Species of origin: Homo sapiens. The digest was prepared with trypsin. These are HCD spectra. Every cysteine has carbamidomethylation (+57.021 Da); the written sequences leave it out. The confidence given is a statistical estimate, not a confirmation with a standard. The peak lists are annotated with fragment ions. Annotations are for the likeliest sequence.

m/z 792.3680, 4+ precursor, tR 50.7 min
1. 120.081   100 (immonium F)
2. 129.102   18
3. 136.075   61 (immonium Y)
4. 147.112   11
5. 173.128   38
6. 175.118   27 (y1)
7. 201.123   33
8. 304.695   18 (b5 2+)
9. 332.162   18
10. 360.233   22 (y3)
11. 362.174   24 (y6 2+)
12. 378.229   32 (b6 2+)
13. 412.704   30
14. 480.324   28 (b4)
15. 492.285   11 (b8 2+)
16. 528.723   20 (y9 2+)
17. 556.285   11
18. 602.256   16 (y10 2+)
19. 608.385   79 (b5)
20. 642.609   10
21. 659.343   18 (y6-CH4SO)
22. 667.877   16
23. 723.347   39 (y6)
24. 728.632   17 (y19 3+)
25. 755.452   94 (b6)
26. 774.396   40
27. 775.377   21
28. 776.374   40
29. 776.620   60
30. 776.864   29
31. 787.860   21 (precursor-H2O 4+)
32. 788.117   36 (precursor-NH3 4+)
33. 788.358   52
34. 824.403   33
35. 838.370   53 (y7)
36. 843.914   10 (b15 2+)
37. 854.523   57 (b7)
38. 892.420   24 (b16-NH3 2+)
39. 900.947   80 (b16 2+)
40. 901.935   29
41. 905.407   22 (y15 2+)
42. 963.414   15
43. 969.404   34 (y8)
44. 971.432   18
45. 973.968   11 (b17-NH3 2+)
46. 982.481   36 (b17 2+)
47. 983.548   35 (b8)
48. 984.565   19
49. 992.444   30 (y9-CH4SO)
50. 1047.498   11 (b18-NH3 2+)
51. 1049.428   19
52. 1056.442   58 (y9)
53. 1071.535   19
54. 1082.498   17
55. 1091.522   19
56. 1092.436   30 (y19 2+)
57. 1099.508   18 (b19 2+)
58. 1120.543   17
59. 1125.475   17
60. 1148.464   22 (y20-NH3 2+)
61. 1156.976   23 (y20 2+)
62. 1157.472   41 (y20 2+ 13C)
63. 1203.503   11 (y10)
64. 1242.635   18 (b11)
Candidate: RPIIQFVESGDDKNSNYFSMDSM(ox)EGKR (prob. 0.99)
PTMs: oxidation on M23
Elemental formula: C134H208N38O47S2
Precursor mass error: -2.1 ppm
Explained intensity: 67%
Source protein: Tripartite motif-containing protein 29 (TRIM29, Q14134)
Species: Homo sapiens
Residues the ladder does not order: R1-I4, S9-D11, K13-S15, S22-E24, G25-K26